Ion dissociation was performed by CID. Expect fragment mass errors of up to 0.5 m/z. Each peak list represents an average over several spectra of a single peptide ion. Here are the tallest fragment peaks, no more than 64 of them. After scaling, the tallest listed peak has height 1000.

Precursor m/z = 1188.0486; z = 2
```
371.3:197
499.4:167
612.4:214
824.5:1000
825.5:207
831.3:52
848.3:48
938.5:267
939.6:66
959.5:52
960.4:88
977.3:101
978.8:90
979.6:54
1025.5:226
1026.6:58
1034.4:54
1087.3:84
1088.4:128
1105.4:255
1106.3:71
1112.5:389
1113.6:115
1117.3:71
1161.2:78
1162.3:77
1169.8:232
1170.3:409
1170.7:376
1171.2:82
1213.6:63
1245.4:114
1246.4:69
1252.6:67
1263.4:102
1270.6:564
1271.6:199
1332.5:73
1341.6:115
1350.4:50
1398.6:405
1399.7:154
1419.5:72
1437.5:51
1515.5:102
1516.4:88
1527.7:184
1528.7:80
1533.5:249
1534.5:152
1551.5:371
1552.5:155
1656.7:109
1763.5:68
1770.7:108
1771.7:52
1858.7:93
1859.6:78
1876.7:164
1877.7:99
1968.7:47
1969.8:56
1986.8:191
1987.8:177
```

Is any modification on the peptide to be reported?
Modifications to report: none.

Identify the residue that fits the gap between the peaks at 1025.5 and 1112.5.
Taking the difference yields 87.0, in agreement with serine (S), residue mass 87.0.

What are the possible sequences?
AAFEWNEEGAGTSSNPDLQPVR
Match confidence: almost certain

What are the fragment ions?
- y3, 371.3
- y4, 499.4
- y5, 612.4
- y7, 824.5
- y7 iso1, 825.5
- b7-NH3, 831.3
- b7, 848.3
- y8, 938.5
- y8 iso1, 939.6
- b8-H2O, 959.5
- b8-NH3, 960.4
- b8, 977.3
- y18++, 978.8
- y9, 1025.5
- y9 iso1, 1026.6
- b9, 1034.4
- b10-H2O, 1087.3
- b10-NH3, 1088.4
- b10, 1105.4
- b10 iso1, 1106.3
- y10, 1112.5
- y10 iso1, 1113.6
- y20++, 1117.3
- y11, 1213.6
- b12-H2O, 1245.4
- y12-H2O, 1252.6
- b12, 1263.4
- y12, 1270.6
- y12 iso1, 1271.6
- b13-H2O, 1332.5
- y13, 1341.6
- b13, 1350.4
- y14, 1398.6
- y14 iso1, 1399.7
- b14-H2O, 1419.5
- b14, 1437.5
- y15, 1527.7
- y15 iso1, 1528.7
- b15-H2O, 1533.5
- b15-H2O iso1, 1534.5
- b15, 1551.5
- b15 iso1, 1552.5
- y16, 1656.7
- b17, 1763.5
- y17, 1770.7
- y17 iso1, 1771.7
- b18-H2O, 1858.7
- b18, 1876.7
- b18 iso1, 1877.7
- b19-H2O, 1986.8

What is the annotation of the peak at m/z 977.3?
For m/z 977.3, the assignment is b8: the first 8 residues (AAFEWNEE), charge 1+.